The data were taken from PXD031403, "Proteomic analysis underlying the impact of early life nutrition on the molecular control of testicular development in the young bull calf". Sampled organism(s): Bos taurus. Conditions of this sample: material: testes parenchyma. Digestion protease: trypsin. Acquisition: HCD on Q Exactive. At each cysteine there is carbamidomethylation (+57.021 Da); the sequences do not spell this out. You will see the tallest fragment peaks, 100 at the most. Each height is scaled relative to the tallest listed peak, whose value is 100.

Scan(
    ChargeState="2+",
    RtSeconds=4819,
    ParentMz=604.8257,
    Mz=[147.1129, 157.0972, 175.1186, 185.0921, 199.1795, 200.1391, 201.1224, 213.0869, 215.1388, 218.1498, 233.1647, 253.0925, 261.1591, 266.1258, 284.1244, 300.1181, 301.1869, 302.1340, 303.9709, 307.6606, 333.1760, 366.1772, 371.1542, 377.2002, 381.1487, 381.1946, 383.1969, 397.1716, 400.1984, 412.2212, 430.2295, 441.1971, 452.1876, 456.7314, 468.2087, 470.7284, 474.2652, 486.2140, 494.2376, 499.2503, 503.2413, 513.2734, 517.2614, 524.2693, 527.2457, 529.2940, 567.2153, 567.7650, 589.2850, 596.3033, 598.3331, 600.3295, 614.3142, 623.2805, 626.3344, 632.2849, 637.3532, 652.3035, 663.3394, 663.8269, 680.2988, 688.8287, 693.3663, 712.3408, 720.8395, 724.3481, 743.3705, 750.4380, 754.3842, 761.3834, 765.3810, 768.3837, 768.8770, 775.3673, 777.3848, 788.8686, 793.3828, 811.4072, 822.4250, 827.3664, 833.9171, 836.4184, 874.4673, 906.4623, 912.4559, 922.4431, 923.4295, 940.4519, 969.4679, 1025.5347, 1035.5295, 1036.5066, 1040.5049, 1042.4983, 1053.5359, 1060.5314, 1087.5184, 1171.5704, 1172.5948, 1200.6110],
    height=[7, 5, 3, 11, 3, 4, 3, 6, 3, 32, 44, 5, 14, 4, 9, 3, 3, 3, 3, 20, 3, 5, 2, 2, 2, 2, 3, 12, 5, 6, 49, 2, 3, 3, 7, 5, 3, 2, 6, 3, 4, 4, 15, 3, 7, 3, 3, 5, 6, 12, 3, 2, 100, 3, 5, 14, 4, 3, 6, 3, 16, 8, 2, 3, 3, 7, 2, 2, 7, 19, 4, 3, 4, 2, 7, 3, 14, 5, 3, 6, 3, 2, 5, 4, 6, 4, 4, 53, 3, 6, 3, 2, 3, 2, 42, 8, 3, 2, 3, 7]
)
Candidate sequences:
1. ESELLLFTEK	65%
Observed mass: 1207.637 Da
Peak identities:
147.1129,y1
377.2002,y3
441.1971,b4-H2O
524.2693,y4
596.3033,precursor-NH3²⁺
637.3532,y5
750.4380,y6
Apparently also in the isolation window: FLLDHQGELFPSPDAK (3+), giving y2 218.1498, b2 261.1591, y3 333.1760, y4 430.2295, y5 517.2614, y6 614.3142, b6 754.3842, y7 761.3834, b7 811.4072, y8 874.4673, b8 940.4519, b9 1053.5359, y10 1060.5314